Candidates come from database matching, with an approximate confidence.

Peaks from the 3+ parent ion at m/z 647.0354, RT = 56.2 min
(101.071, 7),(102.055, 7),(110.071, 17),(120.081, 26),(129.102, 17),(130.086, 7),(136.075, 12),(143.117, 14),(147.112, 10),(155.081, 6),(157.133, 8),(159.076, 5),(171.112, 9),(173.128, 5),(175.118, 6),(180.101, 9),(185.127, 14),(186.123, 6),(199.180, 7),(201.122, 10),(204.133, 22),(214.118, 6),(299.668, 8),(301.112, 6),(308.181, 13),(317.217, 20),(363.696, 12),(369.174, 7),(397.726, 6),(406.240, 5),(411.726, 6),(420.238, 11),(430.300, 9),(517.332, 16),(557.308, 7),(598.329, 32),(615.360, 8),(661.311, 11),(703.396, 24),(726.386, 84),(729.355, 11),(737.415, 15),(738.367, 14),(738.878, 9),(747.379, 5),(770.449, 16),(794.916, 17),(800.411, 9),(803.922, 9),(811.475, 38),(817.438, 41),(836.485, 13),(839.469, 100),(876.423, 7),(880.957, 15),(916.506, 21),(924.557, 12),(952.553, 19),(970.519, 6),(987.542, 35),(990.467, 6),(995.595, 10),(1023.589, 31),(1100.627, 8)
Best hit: LRVNDQLIAVNGESLLGK, near certain, 99%
Modifications: none
Monoisotopic mass: 1938.0898 Da
Mass error: -2.8 ppm
Matched intensity: 72%
Protein's organism: Homo sapiens
Peak labels: y1 +K = 147.11, y2 +G = 204.13, y3 +L = 317.22, y4 +L = 430.30, y5 +S = 517.33, y7 +GE = 703.40, y8 +N = 817.44, y9 +V = 916.51, y10 +A = 987.54, y11 +I = 1100.63, y16^3 = 557.31, b5 = 598.33, b5^2 = 299.67, b6 +Q = 726.39, b6^2 = 363.70, b7 +L = 839.47, b7^2 = 420.24, b8 +I = 952.55, b9 +A = 1023.59, y1-H2O = 129.10, y1-NH3 = 130.09, y2-H2O = 186.12, y8-NH3 = 800.41, y10-NH3 = 970.52, b7-NH3^2 = 411.73, a7 = 811.48, a8 = 924.56, a9 = 995.60, int AV-CO = 143.12, int IA-CO = 157.13, int AV = 171.11, int SL-CO = 173.13, int IA = 185.13, int SL = 201.12, int VN = 214.12, int NGE = 301.11, imm Q = 101.07, imm E = 102.06

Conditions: Sample source (organism): Homo sapiens. The sample: strain: HEK293; material: cells; extract: total proteome; method: SILAC labelling; fraction: 10. Digest: trypsin. Precursor fragmentation: HCD.